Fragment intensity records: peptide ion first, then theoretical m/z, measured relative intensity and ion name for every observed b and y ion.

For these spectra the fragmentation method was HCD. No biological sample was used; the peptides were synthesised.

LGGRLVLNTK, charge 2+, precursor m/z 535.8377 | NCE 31
m=823.515;h=999 "b8"
m=709.472;h=699 "b7"
m=248.160;h=589 "y2"
m=147.113;h=509 "y1"
m=596.388;h=500 "b6"
m=924.562;h=400 "b9"
m=362.203;h=280 "y3"
m=475.287;h=220 "y4"
m=479.296;h=160 "y9++"
m=384.235;h=130 "b4"
m=497.319;h=100 "b5"
m=957.584;h=90 "y9"
m=412.261;h=80 "b8++"
m=462.785;h=80 "b9++"
m=574.356;h=80 "y5"
m=687.440;h=80 "y6"
m=249.163;h=70 "b5++"
m=171.113;h=60 "b2"
m=228.134;h=50 "b3"
m=355.240;h=40 "b7++"
m=450.785;h=40 "y8++"
m=900.562;h=20 "y8"
m=298.698;h=10 "b6++"

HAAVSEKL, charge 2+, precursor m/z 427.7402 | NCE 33
m=209.103;h=999 "b2"
m=280.140;h=500 "b3"
m=379.209;h=500 "b4"
m=595.283;h=380 "b6"
m=260.197;h=370 "y2"
m=466.241;h=260 "b5"
m=132.102;h=140 "y1"
m=646.377;h=140 "y6"
m=476.271;h=120 "y4"
m=717.414;h=120 "y7"
m=575.340;h=60 "y5"
m=389.239;h=40 "y3"
m=723.378;h=40 "b7"
m=362.193;h=30 "b7++"

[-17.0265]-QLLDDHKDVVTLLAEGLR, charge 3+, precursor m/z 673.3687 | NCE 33
m=545.304;h=999 "y5"
m=658.388;h=829 "y6"
m=872.520;h=430 "y8"
m=771.472;h=340 "y7"
m=474.267;h=290 "y4"
m=345.224;h=220 "y3"
m=524.259;h=190 "b9++"
m=474.725;h=150 "b8++"
m=1047.510;h=130 "b9"
m=175.119;h=110 "y1"
m=948.442;h=100 "b8"
m=680.859;h=80 "b12++"
m=1146.579;h=80 "b10"
m=573.793;h=70 "b10++"
m=624.317;h=70 "b11++"
m=971.588;h=70 "y9"
m=705.320;h=50 "b6"
m=338.207;h=40 "b3"
m=833.415;h=40 "b7"
m=1247.627;h=40 "b11"
m=225.123;h=20 "b2"
m=288.203;h=20 "y2"
m=329.698;h=20 "y6++"
m=386.240;h=20 "y7++"
m=453.234;h=20 "b4"
m=737.401;h=20 "b13++"
m=1360.711;h=20 "b12"
m=725.922;h=10 "y13++"
m=772.920;h=10 "b14++"
m=837.441;h=10 "b15++"
m=840.949;h=10 "y15++"
m=1185.684;h=10 "y11"

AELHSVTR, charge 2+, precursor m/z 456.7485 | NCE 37
m=462.267;h=999 "y4"
m=300.167;h=609 "y5++"
m=599.326;h=579 "y5"
m=201.087;h=360 "b2"
m=175.119;h=350 "y1"
m=712.410;h=210 "y6"
m=375.235;h=170 "y3"
m=276.167;h=70 "y2"
m=356.709;h=70 "y6++"
m=841.453;h=30 "y7"

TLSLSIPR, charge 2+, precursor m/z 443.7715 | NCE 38
m=672.404;h=999 "y6"
m=472.288;h=330 "y4"
m=215.139;h=290 "b2"
m=272.172;h=200 "y2"
m=585.372;h=180 "y5"
m=175.119;h=70 "y1"
m=385.256;h=50 "y3"
m=302.171;h=30 "b3"
m=785.488;h=30 "y7"

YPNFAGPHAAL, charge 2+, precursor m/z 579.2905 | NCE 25
m=497.759;h=999 "y10++"
m=513.743;h=919 "b10++"
m=478.225;h=759 "b9++"
m=442.706;h=440 "b8++"
m=897.458;h=340 "y9"
m=636.346;h=310 "y7"
m=565.309;h=240 "y6"
m=783.415;h=170 "y8"
m=261.123;h=150 "b2"
m=994.510;h=140 "y10"
m=522.235;h=120 "b4"
m=884.405;h=110 "b8"
m=593.272;h=100 "b5"
m=203.139;h=80 "y2"
m=375.166;h=80 "b3"
m=132.102;h=60 "y1"
m=508.288;h=60 "y5"
m=274.176;h=50 "y3"
m=955.442;h=50 "b9"
m=449.233;h=40 "y9++"
m=650.293;h=40 "b6"
m=411.235;h=20 "y4"
m=747.346;h=20 "b7"
m=392.211;h=10 "y8++"

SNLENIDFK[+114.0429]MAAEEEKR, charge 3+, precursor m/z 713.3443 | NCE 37
m=202.082;h=999 "b2"
m=963.456;h=849 "y8"
m=832.416;h=819 "y7"
m=761.379;h=519 "y6"
m=303.214;h=320 "y2"
m=175.119;h=300 "y1"
m=690.342;h=260 "y5"
m=561.299;h=220 "y4"
m=1205.594;h=200 "y9"
m=1467.690;h=170 "y11"
m=315.166;h=140 "b3"
m=432.257;h=130 "y3"
m=1352.663;h=130 "y10"
m=676.835;h=80 "y10++"
m=603.301;h=70 "y9++"
m=734.348;h=70 "y11++"
m=381.193;h=30 "y6++"
m=444.209;h=30 "b4"
m=558.252;h=30 "b5"
m=790.891;h=30 "y12++"
m=847.912;h=20 "y13++"
m=912.433;h=20 "y14++"
m=345.674;h=10 "y5++"
m=416.712;h=10 "y7++"
m=786.363;h=10 "b7"

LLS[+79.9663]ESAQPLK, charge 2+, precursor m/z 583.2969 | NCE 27
m=939.418;h=999 "y8"
m=357.250;h=769 "y3"
m=227.175;h=509 "b2"
m=643.377;h=390 "y6"
m=147.113;h=220 "y1"
m=772.420;h=220 "y7"
m=556.345;h=170 "y5"
m=526.755;h=160 "y9++"
m=394.174;h=120 "b3"
m=260.197;h=70 "y2"
m=485.308;h=70 "y4"
m=809.344;h=70 "b7"
m=1052.502;h=70 "y9"
m=523.216;h=20 "b4"
m=610.248;h=20 "b5"

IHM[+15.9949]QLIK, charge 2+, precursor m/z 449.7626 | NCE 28
m=393.221;h=999 "y6++"
m=648.375;h=340 "y5"
m=147.113;h=260 "y1"
m=251.150;h=250 "b2"
m=639.328;h=200 "b5"
m=526.244;h=120 "b4"
m=752.412;h=100 "b6"
m=785.434;h=100 "y6"
m=260.197;h=70 "y2"
m=398.186;h=30 "b3"
m=501.340;h=30 "y4"
m=263.626;h=20 "b4++"
m=320.168;h=20 "b5++"